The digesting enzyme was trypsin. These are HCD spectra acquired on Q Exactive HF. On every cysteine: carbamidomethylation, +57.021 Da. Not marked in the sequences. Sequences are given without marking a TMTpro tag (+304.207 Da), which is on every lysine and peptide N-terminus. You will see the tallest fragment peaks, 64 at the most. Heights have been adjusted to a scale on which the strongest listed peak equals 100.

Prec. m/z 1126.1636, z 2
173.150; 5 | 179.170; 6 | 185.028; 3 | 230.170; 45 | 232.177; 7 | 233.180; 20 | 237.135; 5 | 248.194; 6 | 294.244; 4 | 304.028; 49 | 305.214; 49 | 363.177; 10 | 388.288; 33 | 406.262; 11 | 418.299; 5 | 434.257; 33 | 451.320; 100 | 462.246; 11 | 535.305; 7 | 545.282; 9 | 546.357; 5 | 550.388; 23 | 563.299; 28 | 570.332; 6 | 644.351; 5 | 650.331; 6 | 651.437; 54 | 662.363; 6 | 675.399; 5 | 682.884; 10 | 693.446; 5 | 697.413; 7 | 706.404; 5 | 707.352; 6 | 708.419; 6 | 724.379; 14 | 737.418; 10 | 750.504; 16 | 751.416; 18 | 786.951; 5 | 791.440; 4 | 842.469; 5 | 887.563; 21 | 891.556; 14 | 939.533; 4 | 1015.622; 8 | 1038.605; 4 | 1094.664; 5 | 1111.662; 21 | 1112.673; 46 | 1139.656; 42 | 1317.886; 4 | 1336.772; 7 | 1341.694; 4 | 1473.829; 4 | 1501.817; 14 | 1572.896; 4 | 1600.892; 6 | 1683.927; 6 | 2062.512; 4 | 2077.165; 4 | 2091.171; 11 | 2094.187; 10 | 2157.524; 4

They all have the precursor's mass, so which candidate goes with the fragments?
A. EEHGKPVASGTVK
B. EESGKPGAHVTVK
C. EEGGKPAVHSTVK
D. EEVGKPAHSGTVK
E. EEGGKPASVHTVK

It's B: EESGKPGAHVTVK. Count of matched b and y ions: 6 for A, 16 for B, 6 for C, 7 for D and 8 for E.

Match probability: 0.99
Identified fragments: 237.14 internal-HV; 305.21 cleaved tag; 363.18 internal-PGAH; 406.26 a1; 434.26 b1; 451.32 y1; 462.25 internal-PGAHV; 535.31 a2; 550.39 y2; 563.30 b2; 650.33 b3; 651.44 y3; 682.88 b8(2+); 706.40 internal-ESGK; 707.35 b4; 750.50 y4; 751.42 b9(2+); 842.47 b11-H2O(2+); 887.56 y5; 1015.62 y7; 1094.66 y8-H2O; 1111.66 a5; 1112.67 y8; 1139.66 b5; 1473.83 a9; 1501.82 b9; 1572.90 a10; 1600.89 b10; 1683.93 b11-H2O